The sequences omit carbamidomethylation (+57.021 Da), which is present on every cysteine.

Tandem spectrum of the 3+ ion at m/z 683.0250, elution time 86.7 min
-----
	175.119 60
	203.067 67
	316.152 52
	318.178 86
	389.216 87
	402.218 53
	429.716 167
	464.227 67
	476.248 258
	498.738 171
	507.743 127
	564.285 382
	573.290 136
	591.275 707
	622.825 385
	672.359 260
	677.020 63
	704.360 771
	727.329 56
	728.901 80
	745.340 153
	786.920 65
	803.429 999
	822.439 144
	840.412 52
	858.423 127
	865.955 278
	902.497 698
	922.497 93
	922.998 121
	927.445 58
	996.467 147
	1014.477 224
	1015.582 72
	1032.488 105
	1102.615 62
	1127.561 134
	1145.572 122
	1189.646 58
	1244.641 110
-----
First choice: QTDELTGLSSLVVLDSAE(me)R
Estimated probability: 90%
Modifications: methylation on E18
Chemical formula: C86H147N23O34
Theoretical neutral mass: 2046.0481 Da
Precursor mass error: +2.5 ppm
Backbone bonds with an ion: 12 of 18
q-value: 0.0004
Species: Escherichia coli
Precursor neutral mass: 2046.053 Da
Annotation: 175.119 is y1, 203.067 is internal-DS, 316.152 is internal-LDS, 318.178 is y2, 389.216 is y3, 402.218 is y7++, 476.248 is y4, 591.275 is y5, 677.020 is precursor-H2O+++, 704.360 is y6, 727.329 is b7-H2O, 745.340 is b7, 803.429 is y7, 840.412 is b8-H2O, 858.423 is b8, 902.497 is y8, 927.445 is b9-H2O, 1014.477 is b10-H2O, 1015.582 is y9, 1032.488 is b10, 1102.615 is y10, 1127.561 is b11-H2O, 1145.572 is b11, 1189.646 is y11, 1244.641 is b12

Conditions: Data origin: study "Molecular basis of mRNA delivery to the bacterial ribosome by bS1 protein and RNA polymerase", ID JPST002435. Species of origin: Escherichia coli. The sample: fraction: peptide SEC fraction 8. Proteins were cut into peptides with trypsin. Instrument and fragmentation method: Orbitrap Fusion Lumos, HCD.